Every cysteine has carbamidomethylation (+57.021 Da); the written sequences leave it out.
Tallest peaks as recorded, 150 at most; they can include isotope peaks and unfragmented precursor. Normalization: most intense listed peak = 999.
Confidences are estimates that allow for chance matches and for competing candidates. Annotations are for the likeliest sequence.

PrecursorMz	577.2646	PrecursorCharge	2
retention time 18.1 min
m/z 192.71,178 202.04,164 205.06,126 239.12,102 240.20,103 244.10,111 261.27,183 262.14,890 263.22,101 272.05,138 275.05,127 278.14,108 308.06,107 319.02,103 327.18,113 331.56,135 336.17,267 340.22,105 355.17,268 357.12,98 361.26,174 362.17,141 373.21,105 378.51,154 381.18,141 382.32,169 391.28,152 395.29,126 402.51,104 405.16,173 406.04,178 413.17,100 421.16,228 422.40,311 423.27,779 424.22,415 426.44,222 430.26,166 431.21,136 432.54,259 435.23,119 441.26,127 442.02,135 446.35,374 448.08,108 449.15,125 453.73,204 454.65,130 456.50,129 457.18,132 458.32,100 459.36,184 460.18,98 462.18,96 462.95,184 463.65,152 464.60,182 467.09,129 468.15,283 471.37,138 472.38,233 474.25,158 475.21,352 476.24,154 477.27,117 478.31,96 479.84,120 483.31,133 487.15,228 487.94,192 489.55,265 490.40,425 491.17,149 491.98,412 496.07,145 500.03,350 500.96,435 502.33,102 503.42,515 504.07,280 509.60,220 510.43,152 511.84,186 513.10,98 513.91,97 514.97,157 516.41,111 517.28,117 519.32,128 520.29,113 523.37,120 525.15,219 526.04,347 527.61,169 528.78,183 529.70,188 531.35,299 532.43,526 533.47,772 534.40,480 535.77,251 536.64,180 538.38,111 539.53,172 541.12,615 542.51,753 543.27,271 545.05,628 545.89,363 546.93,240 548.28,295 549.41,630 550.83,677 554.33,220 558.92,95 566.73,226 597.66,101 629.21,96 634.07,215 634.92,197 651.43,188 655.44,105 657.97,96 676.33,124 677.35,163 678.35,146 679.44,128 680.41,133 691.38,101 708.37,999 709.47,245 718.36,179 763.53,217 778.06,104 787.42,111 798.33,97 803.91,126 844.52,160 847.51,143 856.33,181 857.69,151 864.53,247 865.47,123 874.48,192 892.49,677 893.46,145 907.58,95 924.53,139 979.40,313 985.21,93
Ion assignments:
| m/z | ion |
|---|---|
| 708.37 | y6 |
| 262.14 | y2 or a3 |
| 892.49 | b8 |
| 503.42 | b5 |
| 490.40 | b9 2+ |
| 446.35 | b4 |
| 979.40 | b9 |
| 864.53 | y7 |
| 709.47 | y6 13C |
| 554.33 | y4 |
| 763.53 | b7 |
| 874.48 | b8-H2O |
| 651.43 | y5 |
| 391.28 | y3 |
| 893.46 | b8 13C |
| 865.47 | y7 13C |
Match: SS(+27.99)SRGPYESR
Reliability: likely
Other candidates: (+27.99)-SSSRGPYESR - unlikely; S(+27.99)SSRGPYESR - unlikely
Organism: Homo sapiens; Measured neutral mass: 1152.515 Da

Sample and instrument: The material is from Trypanosoma cruzi Dm28c. Conditions of this sample: strain: Dm28c; treatment: pull-down bait TceIF4AIII. Digested with trypsin. Run on LTQ Orbitrap XL ETD. Expect fragment mass errors of up to 0.5 m/z.